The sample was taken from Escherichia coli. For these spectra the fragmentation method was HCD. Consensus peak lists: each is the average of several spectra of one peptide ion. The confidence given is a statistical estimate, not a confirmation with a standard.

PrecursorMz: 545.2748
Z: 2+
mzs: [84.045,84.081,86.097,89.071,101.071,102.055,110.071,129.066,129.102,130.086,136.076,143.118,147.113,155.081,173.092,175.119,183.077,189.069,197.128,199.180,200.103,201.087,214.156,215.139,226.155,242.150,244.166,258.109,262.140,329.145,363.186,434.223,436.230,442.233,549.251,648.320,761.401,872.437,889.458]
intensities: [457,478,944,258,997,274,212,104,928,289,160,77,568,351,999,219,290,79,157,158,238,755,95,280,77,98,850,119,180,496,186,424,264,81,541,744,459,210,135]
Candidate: AQ[Deamidated]QIVDATDK
P(correct): 95%
Chemical formula: C45H76N12O19 | Share of listed intensity explained: 75% | Backbone bonds with an ion: 8 of 9 | Source protein: Transaldolase B (talB, P0A870) | Position in protein: 67-76 | Species: Escherichia coli
Assigned peaks: 84.045 imm. Q-NH3; 84.081 imm. K-NH3; 86.097 imm. L/I; 101.071 imm. Q; 129.102 y1-H2O+; 130.086 y1-NH3+; 147.113 y1+; 173.092 a2+; 183.077 b2-H2O+; 201.087 b2+; 214.156 internal QI-CO; 242.150 internal QI; 258.109 internal Q[Deamidated]Q; 262.140 y2+; 329.145 b3+; 363.186 y3+; 434.223 y4+; 436.230 y8-H2O++; 442.233 b4+; 549.251 y5+; 648.320 y6+; 761.401 y7+; 872.437 y8-NH3+; 889.458 y8+